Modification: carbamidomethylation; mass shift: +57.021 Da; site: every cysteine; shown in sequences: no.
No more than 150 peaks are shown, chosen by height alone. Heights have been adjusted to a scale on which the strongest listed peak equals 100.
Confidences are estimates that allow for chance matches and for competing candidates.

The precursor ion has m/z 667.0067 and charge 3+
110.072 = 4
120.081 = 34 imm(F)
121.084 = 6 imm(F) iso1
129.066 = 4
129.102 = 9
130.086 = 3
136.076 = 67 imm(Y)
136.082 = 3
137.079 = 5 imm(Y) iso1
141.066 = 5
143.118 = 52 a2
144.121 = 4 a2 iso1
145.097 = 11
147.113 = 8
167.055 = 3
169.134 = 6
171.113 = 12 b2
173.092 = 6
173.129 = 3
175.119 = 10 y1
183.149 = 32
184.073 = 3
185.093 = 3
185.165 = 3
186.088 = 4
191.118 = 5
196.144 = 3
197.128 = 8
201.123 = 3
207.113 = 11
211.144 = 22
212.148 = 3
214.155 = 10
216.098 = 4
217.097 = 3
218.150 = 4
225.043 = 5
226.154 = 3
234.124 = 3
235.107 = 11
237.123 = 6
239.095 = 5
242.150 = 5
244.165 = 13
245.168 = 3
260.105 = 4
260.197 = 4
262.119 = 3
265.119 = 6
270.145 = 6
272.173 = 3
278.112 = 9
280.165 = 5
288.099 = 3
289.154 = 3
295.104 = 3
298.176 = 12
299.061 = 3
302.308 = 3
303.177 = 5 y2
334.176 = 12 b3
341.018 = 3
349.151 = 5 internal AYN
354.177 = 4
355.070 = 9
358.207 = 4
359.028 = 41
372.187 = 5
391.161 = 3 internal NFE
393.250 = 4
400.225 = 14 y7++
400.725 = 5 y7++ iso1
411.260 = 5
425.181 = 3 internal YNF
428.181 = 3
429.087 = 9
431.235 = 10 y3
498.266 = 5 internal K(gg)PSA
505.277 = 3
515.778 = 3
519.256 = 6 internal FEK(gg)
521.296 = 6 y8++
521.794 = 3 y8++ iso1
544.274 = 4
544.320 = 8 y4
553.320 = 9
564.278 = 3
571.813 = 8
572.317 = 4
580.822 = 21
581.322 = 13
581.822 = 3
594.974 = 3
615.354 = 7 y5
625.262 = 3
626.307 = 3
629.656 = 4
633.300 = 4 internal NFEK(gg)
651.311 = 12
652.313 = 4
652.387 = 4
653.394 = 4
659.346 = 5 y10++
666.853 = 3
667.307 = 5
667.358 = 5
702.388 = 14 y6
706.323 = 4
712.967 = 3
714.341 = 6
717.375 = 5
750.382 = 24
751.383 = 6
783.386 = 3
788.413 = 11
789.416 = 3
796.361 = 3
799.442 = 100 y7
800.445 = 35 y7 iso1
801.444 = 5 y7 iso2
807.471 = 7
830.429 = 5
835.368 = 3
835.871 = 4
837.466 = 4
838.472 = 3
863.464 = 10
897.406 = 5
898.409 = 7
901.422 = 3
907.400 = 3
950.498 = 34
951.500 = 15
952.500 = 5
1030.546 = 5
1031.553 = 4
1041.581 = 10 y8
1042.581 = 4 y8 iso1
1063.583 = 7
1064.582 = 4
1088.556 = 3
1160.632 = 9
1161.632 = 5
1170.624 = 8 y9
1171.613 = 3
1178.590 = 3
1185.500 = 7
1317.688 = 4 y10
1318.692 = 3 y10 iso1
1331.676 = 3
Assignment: GIYAYNFEK(gg)PSAIQQR - 99%
Theoretical neutral mass: 1997.9959 Da
Precursor error: +1.2 ppm
Intensity explained: 39%
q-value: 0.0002
Taxon: Phaffia rhodozyma
Measured neutral mass: 1997.998 Da
Order not fixed by the main ion series: G1-I2, A4-N6
Another precursor seems to contribute: TAPLSIVSTNMAK [z=2] - 147.113 [y1] | 173.092 [b2] | 218.150 [y2] | 270.145 [b3] | 564.278 [y5] | 651.311 [y6] | 750.382 [y7] | 863.464 [y8] | 950.498 [y9] | 1063.583 [y10] | 1160.632 [y11]

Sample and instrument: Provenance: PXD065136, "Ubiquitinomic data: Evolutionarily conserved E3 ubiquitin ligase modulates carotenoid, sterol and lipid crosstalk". Sample species: Phaffia rhodozyma. Sample conditions: strain: CBS 6938; genotype: wild type; material: cells; time: 12 h culture; extract: K-ε-GG ubiquitin remnant peptide enrichment. Proteins were cut into peptides with trypsin. Instrument used: Q Exactive HF-X. Fragmentation used: HCD.